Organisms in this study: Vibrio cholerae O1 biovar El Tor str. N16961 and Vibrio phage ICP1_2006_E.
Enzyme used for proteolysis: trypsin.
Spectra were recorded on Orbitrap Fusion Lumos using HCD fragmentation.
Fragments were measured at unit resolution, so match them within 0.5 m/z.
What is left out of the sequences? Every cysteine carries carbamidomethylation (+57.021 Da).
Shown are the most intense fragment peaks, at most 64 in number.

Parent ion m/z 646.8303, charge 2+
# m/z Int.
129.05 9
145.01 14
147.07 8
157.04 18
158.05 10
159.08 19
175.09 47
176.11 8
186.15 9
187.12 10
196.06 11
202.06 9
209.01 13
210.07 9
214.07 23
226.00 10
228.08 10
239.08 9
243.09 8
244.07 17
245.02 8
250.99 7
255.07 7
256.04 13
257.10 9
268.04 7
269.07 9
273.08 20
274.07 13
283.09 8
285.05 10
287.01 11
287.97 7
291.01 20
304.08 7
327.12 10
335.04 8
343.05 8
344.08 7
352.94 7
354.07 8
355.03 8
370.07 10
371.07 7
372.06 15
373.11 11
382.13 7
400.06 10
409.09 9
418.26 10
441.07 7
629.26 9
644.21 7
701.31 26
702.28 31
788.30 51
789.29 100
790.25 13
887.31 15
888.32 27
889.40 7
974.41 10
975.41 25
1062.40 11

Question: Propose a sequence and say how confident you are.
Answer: {"GSSSSVSGGAVIER": "near certain, 99%"}

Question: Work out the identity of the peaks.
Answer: y1 +R at 175.09, y2 +E at 304.08, y6 at 644.21, y7 +G at 701.31, y8 +S at 788.30, y9 +V at 887.31, y10 +S at 974.41, b2 +GS at 145.01, y1-H2O at 157.04, b3-H2O at 214.07, a4 at 291.01

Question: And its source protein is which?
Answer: Uncharacterized protein ORF107 (ORF107, F1D1C9, Vibrio phage), residues 67 to 80.

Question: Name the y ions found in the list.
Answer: y1, y2, y6, y7, y8, y9 and y10.

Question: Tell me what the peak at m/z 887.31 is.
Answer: It is y9 at m/z 887.31: the last 9 residues (VSGGAVIER), charge 1+.